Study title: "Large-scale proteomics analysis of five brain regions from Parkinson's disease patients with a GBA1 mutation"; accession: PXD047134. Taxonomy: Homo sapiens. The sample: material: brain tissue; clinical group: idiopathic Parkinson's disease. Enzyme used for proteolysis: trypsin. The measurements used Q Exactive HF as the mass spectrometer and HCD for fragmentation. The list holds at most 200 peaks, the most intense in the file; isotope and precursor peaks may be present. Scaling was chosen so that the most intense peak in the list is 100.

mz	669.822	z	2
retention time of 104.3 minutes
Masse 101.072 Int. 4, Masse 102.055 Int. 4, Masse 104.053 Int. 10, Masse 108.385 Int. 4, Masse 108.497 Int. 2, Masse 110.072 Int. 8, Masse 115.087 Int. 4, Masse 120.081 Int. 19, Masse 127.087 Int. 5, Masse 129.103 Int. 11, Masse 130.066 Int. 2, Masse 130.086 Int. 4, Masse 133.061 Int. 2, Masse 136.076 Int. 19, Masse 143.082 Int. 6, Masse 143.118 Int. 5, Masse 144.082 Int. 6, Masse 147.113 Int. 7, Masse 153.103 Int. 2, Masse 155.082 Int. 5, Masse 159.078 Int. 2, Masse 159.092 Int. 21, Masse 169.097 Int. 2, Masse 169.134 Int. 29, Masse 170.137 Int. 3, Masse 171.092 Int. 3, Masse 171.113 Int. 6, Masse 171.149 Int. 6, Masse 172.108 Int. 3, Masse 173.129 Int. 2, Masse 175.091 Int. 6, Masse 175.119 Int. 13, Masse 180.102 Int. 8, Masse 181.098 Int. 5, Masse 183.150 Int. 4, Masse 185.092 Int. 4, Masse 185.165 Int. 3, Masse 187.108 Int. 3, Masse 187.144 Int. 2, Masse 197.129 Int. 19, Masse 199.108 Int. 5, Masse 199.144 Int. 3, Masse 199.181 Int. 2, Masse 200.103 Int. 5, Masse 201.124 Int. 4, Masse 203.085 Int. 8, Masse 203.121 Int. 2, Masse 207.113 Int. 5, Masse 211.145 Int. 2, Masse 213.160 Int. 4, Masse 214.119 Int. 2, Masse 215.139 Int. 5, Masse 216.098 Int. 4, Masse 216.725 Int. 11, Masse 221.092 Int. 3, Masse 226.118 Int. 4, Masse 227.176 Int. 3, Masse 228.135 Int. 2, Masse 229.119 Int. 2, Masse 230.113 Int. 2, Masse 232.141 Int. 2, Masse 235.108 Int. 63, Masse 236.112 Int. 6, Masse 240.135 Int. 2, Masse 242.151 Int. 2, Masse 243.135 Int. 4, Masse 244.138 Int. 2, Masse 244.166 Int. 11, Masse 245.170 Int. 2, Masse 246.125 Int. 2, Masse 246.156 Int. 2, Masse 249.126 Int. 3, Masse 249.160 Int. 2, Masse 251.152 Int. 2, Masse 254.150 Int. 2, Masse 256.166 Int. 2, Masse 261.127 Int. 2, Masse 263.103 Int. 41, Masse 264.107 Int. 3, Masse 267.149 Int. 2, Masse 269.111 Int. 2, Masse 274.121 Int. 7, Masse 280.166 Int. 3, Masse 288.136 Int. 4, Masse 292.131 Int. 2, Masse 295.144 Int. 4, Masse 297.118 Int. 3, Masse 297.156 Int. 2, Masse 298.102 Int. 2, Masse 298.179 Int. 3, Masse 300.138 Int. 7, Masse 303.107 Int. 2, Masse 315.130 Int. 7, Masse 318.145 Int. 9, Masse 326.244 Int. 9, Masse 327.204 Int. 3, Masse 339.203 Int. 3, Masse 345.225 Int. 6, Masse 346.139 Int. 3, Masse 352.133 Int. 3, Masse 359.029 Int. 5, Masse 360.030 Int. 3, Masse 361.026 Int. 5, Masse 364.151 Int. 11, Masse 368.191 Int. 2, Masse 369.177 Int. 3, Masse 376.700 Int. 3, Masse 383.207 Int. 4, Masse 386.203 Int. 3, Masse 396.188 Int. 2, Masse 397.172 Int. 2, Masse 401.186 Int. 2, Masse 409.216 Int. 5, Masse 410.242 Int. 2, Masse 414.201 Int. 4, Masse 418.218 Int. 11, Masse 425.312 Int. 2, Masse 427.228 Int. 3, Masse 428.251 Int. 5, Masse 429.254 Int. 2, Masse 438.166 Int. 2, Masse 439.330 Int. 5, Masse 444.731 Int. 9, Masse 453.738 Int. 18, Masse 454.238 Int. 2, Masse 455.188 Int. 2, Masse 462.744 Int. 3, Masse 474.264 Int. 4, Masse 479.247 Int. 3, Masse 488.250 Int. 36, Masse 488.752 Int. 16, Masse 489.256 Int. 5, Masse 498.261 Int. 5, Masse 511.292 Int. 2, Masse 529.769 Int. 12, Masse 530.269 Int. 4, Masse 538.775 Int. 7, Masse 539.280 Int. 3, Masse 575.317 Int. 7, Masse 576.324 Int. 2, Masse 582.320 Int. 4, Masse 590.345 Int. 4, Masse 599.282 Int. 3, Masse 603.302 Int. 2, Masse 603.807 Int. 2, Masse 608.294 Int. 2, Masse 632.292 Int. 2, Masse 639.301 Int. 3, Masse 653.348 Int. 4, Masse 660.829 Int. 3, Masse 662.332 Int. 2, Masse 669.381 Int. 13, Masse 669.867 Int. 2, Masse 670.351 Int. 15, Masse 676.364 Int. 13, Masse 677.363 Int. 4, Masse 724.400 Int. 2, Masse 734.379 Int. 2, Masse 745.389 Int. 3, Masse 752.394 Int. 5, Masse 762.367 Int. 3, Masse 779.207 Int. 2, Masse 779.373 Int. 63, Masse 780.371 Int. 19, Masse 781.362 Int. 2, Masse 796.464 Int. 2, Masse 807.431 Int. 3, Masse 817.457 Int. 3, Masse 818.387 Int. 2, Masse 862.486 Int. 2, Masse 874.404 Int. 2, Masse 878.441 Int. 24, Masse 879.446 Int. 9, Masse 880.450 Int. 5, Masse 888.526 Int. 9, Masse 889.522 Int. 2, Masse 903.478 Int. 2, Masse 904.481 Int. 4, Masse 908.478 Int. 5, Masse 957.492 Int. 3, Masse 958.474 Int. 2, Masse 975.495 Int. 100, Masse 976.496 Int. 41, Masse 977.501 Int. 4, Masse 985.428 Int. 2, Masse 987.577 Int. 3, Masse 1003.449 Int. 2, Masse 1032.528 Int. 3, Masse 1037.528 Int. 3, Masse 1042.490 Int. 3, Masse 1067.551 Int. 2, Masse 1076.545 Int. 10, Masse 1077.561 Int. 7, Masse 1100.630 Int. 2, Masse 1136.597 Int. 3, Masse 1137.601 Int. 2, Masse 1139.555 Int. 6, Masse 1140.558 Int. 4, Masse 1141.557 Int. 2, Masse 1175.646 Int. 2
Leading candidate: DFTPVCTTELGR, near certain
Mods: none | Formula: C57H91N15O20S | Calculated monoisotopic mass: 1337.6286 Da | Bonds covered: 10 of 11 | Source protein: Peroxiredoxin-6 (PRDX6, P30041) | Protein positions: 42-53 | Neutral mass: 1337.629 Da
Peaks accounted for:
102.055,imm(E)
120.081,imm(F)
143.118,internal LG-CO
169.134,internal PV-CO
170.137,internal PV-CO M+1
171.113,internal LG
175.091,internal VC-CO
175.119,y1
181.098,internal TP-H2O
197.129,internal PV
199.108,internal TP
203.085,internal VC
215.139,internal EL-CO
232.141,y2
235.108,a2
236.112,a2 M+1
243.135,internal EL
249.126,internal FT
263.103,b2
264.107,b2 M+1
280.166,internal TPV-H2O
298.179,internal TPV
300.138,internal PVC
345.225,y3
346.139,b3-H2O
364.151,b3
401.186,internal TPVC
474.264,y4
479.247,y9-H2O²⁺
488.250,y9²⁺
488.752,y9²⁺ M+1
489.256,y9²⁺ M+2
529.769,y10-H2O²⁺
530.269,y10-H2O²⁺ M+1
538.775,y10²⁺
539.280,y10²⁺ M+1
575.317,y5
576.324,y5 M+1
603.302,y11-H2O²⁺
603.807,y11-H2O²⁺ M+1
676.364,y6
677.363,y6 M+1
779.373,y7
780.371,y7 M+1
878.441,y8
879.446,y8 M+1
880.450,y8 M+2
957.492,y9-H2O
958.474,y9-NH3
975.495,y9
976.496,y9 M+1
977.501,y9 M+2
1076.545,y10